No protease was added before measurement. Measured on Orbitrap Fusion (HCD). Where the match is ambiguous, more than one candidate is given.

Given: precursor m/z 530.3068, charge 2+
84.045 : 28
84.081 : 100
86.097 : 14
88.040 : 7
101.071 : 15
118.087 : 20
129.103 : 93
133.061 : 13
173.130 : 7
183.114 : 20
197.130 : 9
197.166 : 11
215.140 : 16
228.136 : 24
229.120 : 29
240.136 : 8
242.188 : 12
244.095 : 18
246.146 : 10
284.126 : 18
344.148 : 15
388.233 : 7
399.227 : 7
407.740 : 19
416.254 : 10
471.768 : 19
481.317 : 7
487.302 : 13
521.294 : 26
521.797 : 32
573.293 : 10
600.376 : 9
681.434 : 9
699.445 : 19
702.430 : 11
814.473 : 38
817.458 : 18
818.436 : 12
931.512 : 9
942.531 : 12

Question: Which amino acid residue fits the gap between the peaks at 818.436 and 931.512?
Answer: Gap 113.076: leucine or isoleucine (L/I), residue mass 113.084.

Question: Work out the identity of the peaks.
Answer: 84.045 immonium E-18; 84.081 immonium K-17; 86.097 immonium L/I; 88.040 immonium D; 101.071 immonium Q; 118.087 y1; 228.136 y2-18; 229.120 y2-17; 242.188 b2; 244.095 internal-DQ; 246.146 y2; 344.148 y3-17; 399.227 b7-17^2+; 407.740 b7^2+; 471.768 b8^2+; 481.317 b4-18; 521.797 precursor-17^2+; 600.376 b5; 681.434 b6-18; 699.445 b6; 814.473 b7; 818.436 y7; 931.512 y8; 942.531 b8

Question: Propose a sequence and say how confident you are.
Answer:
#1 KIKETVDQV (prob. 99%)
Likely also present: ELDSKVRNV (2+, m/z 530.30): 388.233 y3; 487.302 y4; 573.293 b5; 702.430 y6; 817.458 y7